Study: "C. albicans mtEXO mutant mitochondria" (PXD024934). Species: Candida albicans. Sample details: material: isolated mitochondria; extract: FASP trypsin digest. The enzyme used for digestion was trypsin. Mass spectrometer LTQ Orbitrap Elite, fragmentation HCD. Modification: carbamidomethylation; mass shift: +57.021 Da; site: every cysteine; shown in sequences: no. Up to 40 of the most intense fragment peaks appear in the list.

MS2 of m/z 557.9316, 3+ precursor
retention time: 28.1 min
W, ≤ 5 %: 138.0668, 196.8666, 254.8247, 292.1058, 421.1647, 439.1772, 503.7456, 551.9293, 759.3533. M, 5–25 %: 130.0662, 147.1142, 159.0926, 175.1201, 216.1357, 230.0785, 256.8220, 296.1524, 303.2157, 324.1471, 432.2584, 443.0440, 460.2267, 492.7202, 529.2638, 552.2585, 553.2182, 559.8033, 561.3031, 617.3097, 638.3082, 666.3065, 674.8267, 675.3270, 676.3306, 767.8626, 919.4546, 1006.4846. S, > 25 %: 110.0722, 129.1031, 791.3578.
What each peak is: y1 = 175.1201, y2 = 303.2157, y3 = 432.2584, y4 = 561.3031, y5 = 676.3306, y6 = 791.3578, y7 = 919.4546, y7++ = 460.2267, y8 = 1006.4846, y8++ = 503.7456, y11++ = 617.3097, y12++ = 674.8267, y13++ = 767.8626, b2 = 324.1471, b3 = 439.1772, b5 = 553.2182, b6 = 666.3065, y13-NH3++ = 759.3533, b3-H2O = 421.1647, a2 = 296.1524, a6 = 638.3082, precursor-H2O+++ = 551.9293, precursor-NH3+++ = 552.2585, internal SK = 216.1357, internal DGG = 230.0785, imm H = 110.0722, imm W = 159.0926, y12++ M+1 = 675.3270
Interpretation: HWDGGISKDDEEKR
ID confidence: firm, 99%
Mods: none
Molecular formula: C70H106N22O26
Theoretical neutral mass: 1670.7649 Da
Error: +4.8 ppm
Bonds covered: 12 of 13
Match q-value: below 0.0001